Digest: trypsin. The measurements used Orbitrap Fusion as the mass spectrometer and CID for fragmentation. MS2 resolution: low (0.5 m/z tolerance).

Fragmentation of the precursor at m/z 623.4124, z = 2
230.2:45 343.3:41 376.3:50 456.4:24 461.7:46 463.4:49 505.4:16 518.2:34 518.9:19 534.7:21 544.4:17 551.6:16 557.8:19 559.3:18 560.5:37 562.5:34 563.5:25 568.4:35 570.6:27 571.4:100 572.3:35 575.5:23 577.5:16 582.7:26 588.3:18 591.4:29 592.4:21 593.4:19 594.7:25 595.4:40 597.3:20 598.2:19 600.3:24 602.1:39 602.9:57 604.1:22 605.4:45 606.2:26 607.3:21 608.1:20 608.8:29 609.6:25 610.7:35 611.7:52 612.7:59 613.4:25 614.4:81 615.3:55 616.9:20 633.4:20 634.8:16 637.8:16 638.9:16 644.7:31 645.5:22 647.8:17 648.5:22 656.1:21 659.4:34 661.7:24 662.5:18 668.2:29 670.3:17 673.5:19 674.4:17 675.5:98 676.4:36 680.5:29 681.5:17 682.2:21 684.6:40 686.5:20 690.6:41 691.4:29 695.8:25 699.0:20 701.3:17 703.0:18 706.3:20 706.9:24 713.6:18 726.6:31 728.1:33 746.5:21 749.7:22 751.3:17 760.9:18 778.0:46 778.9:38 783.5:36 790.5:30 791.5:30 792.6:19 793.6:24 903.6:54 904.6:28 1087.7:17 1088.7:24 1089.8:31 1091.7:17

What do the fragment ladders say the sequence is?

The precursor, m/z 623.4124 with charge state 2+, has neutral mass 1244.810 Da.

With water plus a proton (19.018) as the starting point, the y ladder from the C-terminus reads:
y1 376.3: +357.3 = K(+229.16)
y2 463.4: +87.1 = S
y3 562.5: +99.1 = V
y4 675.5: +113.0 = L/I
y5 790.5: +115.0 = D
y6 903.6: +113.1 = L/I
From the last y ion to the intact peptide (MH+): 342.2 = L/I with the terminal +229.16

In the b series, reading runs from the N-terminus and begins at a proton (1.007):
b1 343.3: +342.3 = L/I with the terminal +229.16
b2 456.4: +113.1 = L/I
b3 571.4: +115.0 = D
b4 684.6: +113.2 = L/I
b5 783.5: +98.9 = V
How far from the last b ion to MH+ minus water? 444.3 = possibly K(+229.16) + S (order not shown)

[TMT6plex]-IIDLVSK[TMT6plex], calculated mass 1244.811 Da, is the peptide that was matched. Caveat: nothing in these steps tells L from I.

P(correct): 99%
Ions assigned:
376.3,y1
463.4,y2
562.5,y3
675.5,y4
790.5,y5
903.6,y6
343.3,b1
456.4,b2
571.4,b3
684.6,b4
783.5,b5
544.4,y3-H2O
614.4,p-H2O++
572.3,b3 isotope
676.4,y4 isotope
904.6,y6 isotope